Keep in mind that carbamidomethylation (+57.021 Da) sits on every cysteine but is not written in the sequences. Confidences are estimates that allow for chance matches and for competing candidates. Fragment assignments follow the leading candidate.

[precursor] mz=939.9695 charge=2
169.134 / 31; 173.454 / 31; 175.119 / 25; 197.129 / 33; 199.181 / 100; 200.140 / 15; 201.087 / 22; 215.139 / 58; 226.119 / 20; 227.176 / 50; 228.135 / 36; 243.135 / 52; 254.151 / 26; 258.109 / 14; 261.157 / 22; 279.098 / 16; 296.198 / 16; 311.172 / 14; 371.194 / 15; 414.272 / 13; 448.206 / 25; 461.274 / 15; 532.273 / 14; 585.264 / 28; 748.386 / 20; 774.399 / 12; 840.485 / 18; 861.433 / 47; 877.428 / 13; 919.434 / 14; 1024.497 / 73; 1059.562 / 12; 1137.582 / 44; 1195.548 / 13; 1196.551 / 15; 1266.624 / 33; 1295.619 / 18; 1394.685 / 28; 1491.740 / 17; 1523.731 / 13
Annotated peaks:
m/z 175.119: y1 +R
m/z 532.273: y4 +EVE
m/z 774.399: y6 +LE
m/z 861.433: y7 +S
m/z 1024.497: y8 +Y
m/z 1137.582: y9 +I
m/z 1266.624: y10 +E
m/z 1394.685: y11 +Q
m/z 1523.731: y12 +E
m/z 243.135: b2 +EI
m/z 215.139: a2
m/z 371.194: LEQ internal
Interpretation: EILEQEIYSLEEVER
Chance of being right: 99%
Modifications: none
Molecular formula: C82H131N19O31
Monoisotopic mass: 1877.9258 Da
Explained intensity: 38%
Bond coverage: 10 of 14
Organism: Fusobacterium nucleatum
Measured neutral mass: 1877.924 Da
Order taken from the database: E1-I2, L10-E11, E12-E14

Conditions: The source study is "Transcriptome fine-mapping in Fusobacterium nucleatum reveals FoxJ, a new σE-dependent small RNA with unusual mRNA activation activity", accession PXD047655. The sample material stems from Fusobacterium nucleatum subsp. nucleatum ATCC 23726. Digested with trypsin. The measurements used Orbitrap Fusion as the mass spectrometer and HCD for fragmentation.